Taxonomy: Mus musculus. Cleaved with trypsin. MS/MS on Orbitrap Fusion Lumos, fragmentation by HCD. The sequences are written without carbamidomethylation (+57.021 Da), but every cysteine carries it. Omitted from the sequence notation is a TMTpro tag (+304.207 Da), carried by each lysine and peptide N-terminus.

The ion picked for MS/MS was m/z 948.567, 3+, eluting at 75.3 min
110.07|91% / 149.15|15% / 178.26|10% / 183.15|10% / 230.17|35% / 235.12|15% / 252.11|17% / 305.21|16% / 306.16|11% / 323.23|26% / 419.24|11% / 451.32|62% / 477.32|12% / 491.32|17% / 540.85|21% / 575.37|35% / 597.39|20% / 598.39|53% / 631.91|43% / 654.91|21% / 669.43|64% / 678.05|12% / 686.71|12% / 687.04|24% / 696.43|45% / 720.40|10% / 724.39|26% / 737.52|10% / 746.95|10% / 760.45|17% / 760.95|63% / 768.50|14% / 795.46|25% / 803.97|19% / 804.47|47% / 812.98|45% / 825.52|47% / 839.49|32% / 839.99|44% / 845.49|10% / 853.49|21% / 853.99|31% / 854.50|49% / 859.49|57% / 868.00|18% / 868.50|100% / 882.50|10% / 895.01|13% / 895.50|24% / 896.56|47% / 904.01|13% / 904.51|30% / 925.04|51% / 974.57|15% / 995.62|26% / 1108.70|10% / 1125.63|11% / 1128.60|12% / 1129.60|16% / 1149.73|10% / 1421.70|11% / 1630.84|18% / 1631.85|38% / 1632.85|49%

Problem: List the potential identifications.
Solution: KVQGGALEESQLVAGVAFK
Probability correct: 99%

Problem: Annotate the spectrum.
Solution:
tag ion	305.21
y1	451.32
b6^2+	575.37
y2	598.39
b7^2+	631.91
y3	669.43
b8^2+	696.43
b1	737.52
b9^2+	760.95
y4	768.50
b10-H2O^2+	795.46
b10^2+	804.47
y5	825.52
b11-H2O^2+	859.49
b11^2+	868.50
y6	896.56
b12^2+	925.04
b13^2+	974.57
y7	995.62
y8	1108.70
b6	1149.73

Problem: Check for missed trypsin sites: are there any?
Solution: 1, namely after K1.